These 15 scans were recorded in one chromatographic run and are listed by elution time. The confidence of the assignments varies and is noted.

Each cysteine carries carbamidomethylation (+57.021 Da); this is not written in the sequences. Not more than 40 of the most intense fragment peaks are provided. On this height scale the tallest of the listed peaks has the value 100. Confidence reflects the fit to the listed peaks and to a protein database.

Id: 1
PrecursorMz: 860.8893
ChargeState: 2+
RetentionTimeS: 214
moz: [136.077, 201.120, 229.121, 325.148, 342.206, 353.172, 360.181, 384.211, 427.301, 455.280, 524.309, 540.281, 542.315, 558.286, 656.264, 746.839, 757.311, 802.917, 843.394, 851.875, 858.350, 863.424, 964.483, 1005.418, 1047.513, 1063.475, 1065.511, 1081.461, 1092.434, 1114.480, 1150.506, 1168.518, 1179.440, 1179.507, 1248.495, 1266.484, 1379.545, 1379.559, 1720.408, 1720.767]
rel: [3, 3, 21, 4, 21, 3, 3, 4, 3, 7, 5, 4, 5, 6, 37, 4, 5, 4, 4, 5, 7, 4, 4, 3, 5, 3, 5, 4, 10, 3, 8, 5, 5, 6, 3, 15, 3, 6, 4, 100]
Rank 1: VELLSSSM(ox)TTPTSS(ph)GK, weak, 50%; or VELLSSSM(ox)TTPTS(ph)SGK, weak, 40%; or VELLSSSM(ox)TTPT(ph)SSGK, very weak, 10%
Localization is not certain.
Fragment assignments for the first candidate:
- 201.120: a2
- 229.121: b2
- 342.206: b3
- 360.181: y4-H3PO4
- 455.280: b4
- 524.309: b5-H2O
- 542.315: b5
- 558.286: y6-H3PO4
- 656.264: y6
- 746.839: y14++
- 757.311: y7
- 851.875: parent-H2O++
- 858.350: y8
- 863.424: b8
- 964.483: b9
- 1047.513: b10-H2O
- 1065.511: b10
- 1092.434: y10
- 1168.518: y12-H3PO4
- 1179.440: y11
- 1248.495: y12-H2O
- 1266.484: y12
- 1379.559: y13
- 1720.767: parent

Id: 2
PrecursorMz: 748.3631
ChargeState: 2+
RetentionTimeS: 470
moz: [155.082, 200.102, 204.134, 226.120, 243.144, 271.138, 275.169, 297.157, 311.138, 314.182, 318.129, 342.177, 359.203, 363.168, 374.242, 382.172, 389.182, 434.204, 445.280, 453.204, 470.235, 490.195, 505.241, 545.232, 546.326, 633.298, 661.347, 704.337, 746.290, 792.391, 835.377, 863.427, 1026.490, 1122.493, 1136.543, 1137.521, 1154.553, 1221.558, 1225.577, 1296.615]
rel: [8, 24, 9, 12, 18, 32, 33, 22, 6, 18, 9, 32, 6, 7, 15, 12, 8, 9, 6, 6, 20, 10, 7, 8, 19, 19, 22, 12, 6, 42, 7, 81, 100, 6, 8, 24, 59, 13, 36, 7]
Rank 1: AGAAAQYAMDTAVAGK, very strong, 99%
Theoretical neutral mass: 1494.7137 Da | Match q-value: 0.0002
Fragment assignments:
- 200.102: b3
- 204.134: y2
- 243.144: a4
- 271.138: b4
- 275.169: y3
- 314.182: a5
- 342.177: b5
- 363.168: internal AQY
- 374.242: y4
- 434.204: internal AAQY
- 445.280: y5
- 453.204: b6-NH3
- 470.235: b6
- 505.241: y10-NH3++
- 546.326: y6
- 633.298: b7
- 661.347: y7
- 704.337: b8
- 792.391: y8
- 835.377: b9
- 863.427: y9
- 1026.490: y10
- 1122.493: b12
- 1136.543: y11-H2O
- 1137.521: y11-NH3
- 1154.553: y11
- 1221.558: b13
- 1225.577: y12
- 1296.615: y13

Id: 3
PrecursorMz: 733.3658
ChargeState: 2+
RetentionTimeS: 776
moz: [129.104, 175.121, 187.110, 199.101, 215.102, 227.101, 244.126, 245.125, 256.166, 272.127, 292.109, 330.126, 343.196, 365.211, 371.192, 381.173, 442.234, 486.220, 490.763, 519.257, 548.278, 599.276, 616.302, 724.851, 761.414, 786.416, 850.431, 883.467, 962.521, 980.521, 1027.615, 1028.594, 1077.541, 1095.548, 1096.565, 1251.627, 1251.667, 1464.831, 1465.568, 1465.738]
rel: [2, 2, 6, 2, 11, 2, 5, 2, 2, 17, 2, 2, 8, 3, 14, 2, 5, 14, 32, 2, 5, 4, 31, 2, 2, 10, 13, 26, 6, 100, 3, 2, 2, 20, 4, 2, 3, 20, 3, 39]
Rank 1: DVGVDPPGIPEQSR, very strong, 99%
Theoretical neutral mass: 1464.7209 Da | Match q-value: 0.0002
Fragment assignments:
- 175.121: y1
- 187.110: a2
- 215.102: b2
- 227.101: internal PE
- 244.126: a3
- 245.125: y2-NH3
- 256.166: internal VGV
- 272.127: b3
- 343.196: a4
- 371.192: b4
- 442.234: y8++
- 486.220: b5
- 490.763: y9++
- 519.257: y4
- 548.278: y10++
- 599.276: y5-NH3
- 616.302: y5
- 724.851: parent-NH3++
- 786.416: y7
- 850.431: b9
- 883.467: y8
- 962.521: y9-H2O
- 980.521: y9
- 1077.541: y10-H2O
- 1095.548: y10
- 1251.627: y12
- 1465.738: parent

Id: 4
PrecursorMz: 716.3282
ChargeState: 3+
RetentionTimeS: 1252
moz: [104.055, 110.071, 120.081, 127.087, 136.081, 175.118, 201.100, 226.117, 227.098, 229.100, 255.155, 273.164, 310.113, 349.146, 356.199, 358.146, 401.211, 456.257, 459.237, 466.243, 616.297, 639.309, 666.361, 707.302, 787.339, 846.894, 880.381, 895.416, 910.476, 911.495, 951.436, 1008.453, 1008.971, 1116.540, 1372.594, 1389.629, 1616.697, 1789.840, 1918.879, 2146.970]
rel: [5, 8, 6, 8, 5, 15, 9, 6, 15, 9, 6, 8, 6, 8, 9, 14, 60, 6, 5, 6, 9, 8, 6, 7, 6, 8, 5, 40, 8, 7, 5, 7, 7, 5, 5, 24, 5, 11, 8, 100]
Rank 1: MPEPGTEQYAELERDPER, strong, 90%
Theoretical neutral mass: 2145.9637 Da | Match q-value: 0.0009
Fragment assignments:
- 104.055: Imm-M
- 175.118: y1
- 229.100: b2
- 358.146: b3
- 401.211: y3
- 639.309: y10++
- 846.894: y14++
- 895.416: y15++
- 951.436: y16-NH3++
- 1008.453: y17++
- 1789.840: y15
- 1918.879: y16
- 2146.970: parent

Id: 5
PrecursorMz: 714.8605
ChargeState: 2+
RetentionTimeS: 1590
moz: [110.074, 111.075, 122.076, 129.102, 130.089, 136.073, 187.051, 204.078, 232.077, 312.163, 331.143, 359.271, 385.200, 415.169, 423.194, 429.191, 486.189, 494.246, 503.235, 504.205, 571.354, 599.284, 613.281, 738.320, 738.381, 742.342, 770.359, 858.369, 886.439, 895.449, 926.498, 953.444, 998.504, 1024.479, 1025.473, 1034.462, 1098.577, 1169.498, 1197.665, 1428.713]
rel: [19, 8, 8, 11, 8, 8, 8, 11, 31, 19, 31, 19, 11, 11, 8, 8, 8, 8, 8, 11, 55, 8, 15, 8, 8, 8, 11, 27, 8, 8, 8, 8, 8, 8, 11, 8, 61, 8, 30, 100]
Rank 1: CAVGDQQVPDVLK, strong, 90%
Theoretical neutral mass: 1427.7079 Da | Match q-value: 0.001
Fragment assignments:
- 129.102: y1-H2O
- 130.089: y1-NH3
- 204.078: a2
- 232.077: b2
- 331.143: b3
- 359.271: y3
- 571.354: y5
- 858.369: b8
- 1098.577: y10
- 1197.665: y11

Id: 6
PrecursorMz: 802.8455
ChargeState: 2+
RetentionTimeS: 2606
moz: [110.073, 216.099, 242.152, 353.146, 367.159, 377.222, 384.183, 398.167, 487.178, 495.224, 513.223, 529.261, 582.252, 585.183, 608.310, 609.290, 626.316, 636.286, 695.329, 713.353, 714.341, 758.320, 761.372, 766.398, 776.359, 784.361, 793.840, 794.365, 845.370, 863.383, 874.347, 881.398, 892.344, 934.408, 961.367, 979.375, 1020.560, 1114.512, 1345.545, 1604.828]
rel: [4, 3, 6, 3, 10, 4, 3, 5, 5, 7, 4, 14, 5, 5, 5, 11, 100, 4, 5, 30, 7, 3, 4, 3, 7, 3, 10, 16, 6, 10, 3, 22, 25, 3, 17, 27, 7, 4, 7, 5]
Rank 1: TGSGDS(ph)PPISPPGDQI, strong, 85%
Theoretical neutral mass: 1603.6767 Da
Fragment assignments:
- 242.152: y2-H2O
- 367.159: internal PPGD
- 398.167: internal PGDQ
- 487.178: b6-H3PO4
- 529.261: y5
- 608.310: y6-H2O
- 609.290: y6-NH3
- 626.316: y6
- 695.329: y7-H2O
- 713.353: y7
- 793.840: parent-H2O++
- 794.365: b9-H3PO4
- 874.347: b9-H2O
- 881.398: b10-H3PO4
- 892.344: b9
- 961.367: b10-H2O
- 979.375: b10
- 1345.545: b14

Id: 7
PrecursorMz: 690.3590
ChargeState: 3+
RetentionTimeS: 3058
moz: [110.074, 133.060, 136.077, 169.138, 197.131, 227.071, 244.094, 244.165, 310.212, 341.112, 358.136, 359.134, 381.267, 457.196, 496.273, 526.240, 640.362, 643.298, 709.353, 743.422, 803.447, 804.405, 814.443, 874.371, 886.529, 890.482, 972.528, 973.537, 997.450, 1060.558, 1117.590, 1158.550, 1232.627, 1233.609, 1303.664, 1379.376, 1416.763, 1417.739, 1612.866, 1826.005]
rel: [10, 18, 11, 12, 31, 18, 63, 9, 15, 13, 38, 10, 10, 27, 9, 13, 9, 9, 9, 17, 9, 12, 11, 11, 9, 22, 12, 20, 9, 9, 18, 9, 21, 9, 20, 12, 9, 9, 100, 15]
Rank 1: DQNVPVIADGGISYSGHIVK, very strong, 99%
Theoretical neutral mass: 2068.0589 Da | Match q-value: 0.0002
Fragment assignments:
- 110.074: Imm-H
- 136.077: Imm-Y
- 197.131: internal VP
- 244.094: b2
- 310.212: internal PVI
- 341.112: b3-NH3
- 358.136: b3
- 457.196: b4
- 496.273: internal PVIAD
- 803.447: y7
- 890.482: y8
- 1060.558: y10
- 1117.590: y11
- 1232.627: y12
- 1303.664: y13
- 1416.763: y14
- 1612.866: y16
- 1826.005: y18

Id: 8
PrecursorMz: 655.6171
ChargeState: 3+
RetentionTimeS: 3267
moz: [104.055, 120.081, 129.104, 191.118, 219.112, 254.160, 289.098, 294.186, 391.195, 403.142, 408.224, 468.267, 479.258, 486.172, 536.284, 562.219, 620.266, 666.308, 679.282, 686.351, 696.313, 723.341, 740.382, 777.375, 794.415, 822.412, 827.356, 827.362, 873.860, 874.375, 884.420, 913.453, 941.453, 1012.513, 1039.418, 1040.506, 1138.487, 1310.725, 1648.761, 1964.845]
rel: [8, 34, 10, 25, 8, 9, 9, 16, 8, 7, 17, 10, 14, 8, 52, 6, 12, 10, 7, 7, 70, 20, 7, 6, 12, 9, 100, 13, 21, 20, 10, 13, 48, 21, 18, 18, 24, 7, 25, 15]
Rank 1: AFPRVDS(ph)EGVMCGANFK, very strong, 99%
Theoretical neutral mass: 1963.8322 Da | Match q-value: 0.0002
Fragment assignments:
- 104.055: Imm-M
- 120.081: Imm-F
- 191.118: a2
- 219.112: b2
- 254.160: internal PR
- 289.098: internal CGA
- 294.186: y2
- 391.195: y3-NH3
- 408.224: y3
- 479.258: y4
- 536.284: y5
- 666.308: b12-H3PO4++
- 679.282: y6-NH3
- 686.351: b6
- 696.313: y6
- 827.356: y7
- 873.860: y15++
- 884.420: b8-H3PO4
- 941.453: b9-H3PO4
- 1039.418: b9
- 1040.506: b10-H3PO4
- 1138.487: b10
- 1648.761: y15-H3PO4
- 1964.845: parent

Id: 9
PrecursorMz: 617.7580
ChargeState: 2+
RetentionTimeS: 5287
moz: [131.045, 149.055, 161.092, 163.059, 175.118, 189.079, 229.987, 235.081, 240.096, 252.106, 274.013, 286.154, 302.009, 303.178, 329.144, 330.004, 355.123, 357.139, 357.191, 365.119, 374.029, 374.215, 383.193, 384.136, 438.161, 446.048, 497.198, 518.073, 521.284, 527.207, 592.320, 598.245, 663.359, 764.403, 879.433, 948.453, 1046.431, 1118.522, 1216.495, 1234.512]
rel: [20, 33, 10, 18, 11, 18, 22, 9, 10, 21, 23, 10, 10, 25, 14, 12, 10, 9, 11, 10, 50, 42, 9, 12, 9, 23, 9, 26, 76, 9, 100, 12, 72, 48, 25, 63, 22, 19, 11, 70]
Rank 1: TSS(ph)DTAAFAGAR, strong, 95%
Theoretical neutral mass: 1233.5027 Da | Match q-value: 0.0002
Fragment assignments:
- 161.092: a2
- 175.118: y1
- 286.154: y3-NH3
- 303.178: y3
- 357.191: y4-NH3
- 374.215: y4
- 521.284: y5
- 592.320: y6
- 663.359: y7
- 764.403: y8
- 879.433: y9
- 948.453: y10-H3PO4
- 1046.431: y10
- 1234.512: parent

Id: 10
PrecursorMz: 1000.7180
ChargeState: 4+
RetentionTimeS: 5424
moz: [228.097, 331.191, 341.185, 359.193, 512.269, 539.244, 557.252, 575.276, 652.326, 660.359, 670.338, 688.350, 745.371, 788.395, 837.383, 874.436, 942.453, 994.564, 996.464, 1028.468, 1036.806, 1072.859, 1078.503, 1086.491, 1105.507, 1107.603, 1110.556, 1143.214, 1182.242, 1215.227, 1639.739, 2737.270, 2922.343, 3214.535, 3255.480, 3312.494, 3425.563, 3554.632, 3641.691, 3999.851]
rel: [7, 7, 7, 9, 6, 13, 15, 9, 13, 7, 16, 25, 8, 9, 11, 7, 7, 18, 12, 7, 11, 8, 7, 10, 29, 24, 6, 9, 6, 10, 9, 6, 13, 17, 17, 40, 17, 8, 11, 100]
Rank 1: ASSLSELGFDAGGASSGFFRPVADGCPAT(ph)PTSSAVPHRR, strong, 85%
Theoretical neutral mass: 3998.8371 Da | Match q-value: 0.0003
Fragment assignments:
- 228.097: b3-H2O
- 341.185: b4-H2O
- 359.193: b4
- 557.252: b6-H2O
- 660.359: a7
- 670.338: b7-H2O
- 688.350: b7
- 745.371: b8
- 788.395: y15-H3PO4++
- 837.383: y15++
- 874.436: b9-H2O
- 996.464: parent-NH3++++
- 1028.468: y19++
- 1036.806: y30+++
- 1078.503: b11
- 1107.603: y10
- 2737.270: y25
- 2922.343: y28
- 3214.535: y32-H3PO4
- 3255.480: y31
- 3312.494: y32
- 3425.563: y33
- 3554.632: y34
- 3641.691: y35
- 3999.851: parent

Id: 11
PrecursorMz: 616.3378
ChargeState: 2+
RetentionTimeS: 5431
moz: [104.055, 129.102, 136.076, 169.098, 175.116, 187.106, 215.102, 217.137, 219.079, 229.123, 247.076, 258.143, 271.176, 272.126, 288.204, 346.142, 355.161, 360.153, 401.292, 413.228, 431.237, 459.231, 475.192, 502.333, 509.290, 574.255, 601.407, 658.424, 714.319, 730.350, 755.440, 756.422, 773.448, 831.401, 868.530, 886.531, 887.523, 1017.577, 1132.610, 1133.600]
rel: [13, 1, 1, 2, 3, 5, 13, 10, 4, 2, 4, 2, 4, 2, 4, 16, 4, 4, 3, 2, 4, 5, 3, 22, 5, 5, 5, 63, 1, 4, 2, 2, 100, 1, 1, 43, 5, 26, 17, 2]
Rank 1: VDMLDGVTILR, very strong, 99%
Theoretical neutral mass: 1230.6642 Da | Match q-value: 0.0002
Fragment assignments:
- 104.055: Imm-M
- 175.116: y1
- 187.106: a2
- 215.102: b2
- 219.079: internal DM-CO
- 247.076: internal DM
- 258.143: internal GVT
- 271.176: y2-NH3
- 272.126: internal DGV
- 288.204: y2
- 346.142: b3
- 401.292: y3
- 459.231: b4
- 502.333: y4
- 509.290: y9++
- 574.255: b5
- 601.407: y5
- 658.424: y6
- 730.350: b7
- 755.440: y7-H2O
- 756.422: y7-NH3
- 773.448: y7
- 831.401: b8
- 868.530: y8-H2O
- 886.531: y8
- 1017.577: y9
- 1132.610: y10

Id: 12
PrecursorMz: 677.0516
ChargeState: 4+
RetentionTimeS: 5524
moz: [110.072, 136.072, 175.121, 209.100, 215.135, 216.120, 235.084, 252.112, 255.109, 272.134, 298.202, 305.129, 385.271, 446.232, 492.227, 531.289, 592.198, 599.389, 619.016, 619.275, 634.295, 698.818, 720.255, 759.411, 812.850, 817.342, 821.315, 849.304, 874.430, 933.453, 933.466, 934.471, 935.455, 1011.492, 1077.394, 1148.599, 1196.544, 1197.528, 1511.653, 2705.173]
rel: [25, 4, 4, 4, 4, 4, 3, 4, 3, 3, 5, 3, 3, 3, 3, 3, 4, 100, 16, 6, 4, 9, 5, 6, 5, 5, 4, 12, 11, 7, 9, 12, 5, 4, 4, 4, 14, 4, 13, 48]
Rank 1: HNAAAM(ox)EHATAGACVDAHDVEVEGAR, strong, 90%
Theoretical neutral mass: 2704.1718 Da | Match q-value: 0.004
Fragment assignments:
- 110.072: Imm-H
- 175.121: y1
- 235.084: b2-NH3
- 252.112: b2
- 531.289: y5
- 759.411: y7
- 874.430: y8
- 1011.492: y9
- 1197.528: y11

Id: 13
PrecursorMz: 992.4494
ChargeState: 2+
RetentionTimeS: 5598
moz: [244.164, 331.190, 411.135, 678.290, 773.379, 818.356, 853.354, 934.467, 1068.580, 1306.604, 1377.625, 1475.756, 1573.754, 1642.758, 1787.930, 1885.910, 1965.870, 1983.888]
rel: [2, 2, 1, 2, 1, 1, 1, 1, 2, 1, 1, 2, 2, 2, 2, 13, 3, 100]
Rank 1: S(ph)RSPVAAS(ph)PVVNGEAASPK, weak, 60%; or SRS(ph)PVAAS(ph)PVVNGEAASPK, very weak, 25%
Localization is not certain.
Fragment assignments for the first candidate:
- 244.164: y2
- 331.190: y3
- 411.135: b3
- 678.290: b6
- 773.379: y8
- 818.356: b8-H3PO4
- 1068.580: y11
- 1306.604: y13
- 1377.625: y14
- 1475.756: y16-H3PO4
- 1573.754: y16
- 1642.758: b17-H3PO4
- 1983.888: parent

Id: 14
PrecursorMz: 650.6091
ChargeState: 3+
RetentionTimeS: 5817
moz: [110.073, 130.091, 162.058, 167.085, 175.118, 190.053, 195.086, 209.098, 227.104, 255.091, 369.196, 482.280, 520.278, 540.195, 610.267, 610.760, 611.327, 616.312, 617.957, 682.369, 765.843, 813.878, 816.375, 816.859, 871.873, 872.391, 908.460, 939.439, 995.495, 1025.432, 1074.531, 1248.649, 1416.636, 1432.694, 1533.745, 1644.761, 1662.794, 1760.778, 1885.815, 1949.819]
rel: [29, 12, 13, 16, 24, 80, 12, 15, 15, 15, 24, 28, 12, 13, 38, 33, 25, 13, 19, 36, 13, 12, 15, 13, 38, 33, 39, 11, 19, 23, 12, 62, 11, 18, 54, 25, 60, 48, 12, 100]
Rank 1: (ac)-M(ox)ETDS(ph)PRSPEAEIGHR, very strong, 98%
Theoretical neutral mass: 1948.7986 Da | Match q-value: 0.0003
Fragment assignments:
- 110.073: Imm-H
- 162.058: a1
- 175.118: y1
- 190.053: b1
- 195.086: internal GH
- 227.104: internal PE
- 369.196: y3
- 482.280: y4
- 611.327: y5
- 616.312: y11-NH3++
- 617.957: parent-H3PO4+++
- 682.369: y6
- 765.843: y13++
- 816.375: y14++
- 871.873: y15-H2O++
- 908.460: y8
- 995.495: y9
- 1248.649: y11
- 1432.694: y13-H3PO4
- 1533.745: y14-H3PO4
- 1662.794: y15-H3PO4
- 1760.778: y15
- 1949.819: parent

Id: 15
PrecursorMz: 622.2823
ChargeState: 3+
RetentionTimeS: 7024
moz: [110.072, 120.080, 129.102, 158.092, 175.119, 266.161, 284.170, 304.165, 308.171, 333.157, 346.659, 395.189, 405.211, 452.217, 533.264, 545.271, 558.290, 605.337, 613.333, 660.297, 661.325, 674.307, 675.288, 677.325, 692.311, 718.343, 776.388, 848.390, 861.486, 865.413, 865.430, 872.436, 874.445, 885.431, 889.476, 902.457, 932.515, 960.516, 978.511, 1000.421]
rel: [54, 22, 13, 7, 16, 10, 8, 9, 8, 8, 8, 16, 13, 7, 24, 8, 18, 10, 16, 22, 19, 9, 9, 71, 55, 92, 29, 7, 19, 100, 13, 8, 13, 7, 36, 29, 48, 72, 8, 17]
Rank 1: GLHSNGS(ph)GPIFGQQTER, weak, 60%; or GLHS(ph)NGSGPIFGQQTER, very weak, 35%
Localization is not certain.
Fragment assignments for the first candidate:
- 110.072: Imm-H
- 120.080: Imm-F
- 158.092: y1-NH3
- 175.119: y1
- 304.165: y2
- 308.171: b3
- 333.157: internal FGQ
- 346.659: b8-H3PO4++
- 395.189: b9-H3PO4++
- 405.211: y3
- 533.264: y4
- 661.325: y5
- 692.311: b8-H3PO4
- 718.343: y6
- 848.390: y7-NH3
- 865.413: y7
- 902.457: b10-H3PO4
- 978.511: y8
- 1000.421: b10

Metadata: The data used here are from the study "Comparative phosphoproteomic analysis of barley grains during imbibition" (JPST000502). Sample conditions: organism: Hordeum vulgare; strain: Golden Promise; material: embryo; extract: phosphopeptide enrichment (HAMMOC, titania). Digestion was done with trypsin. Measurements were performed with TripleTOF 5600 as the instrument.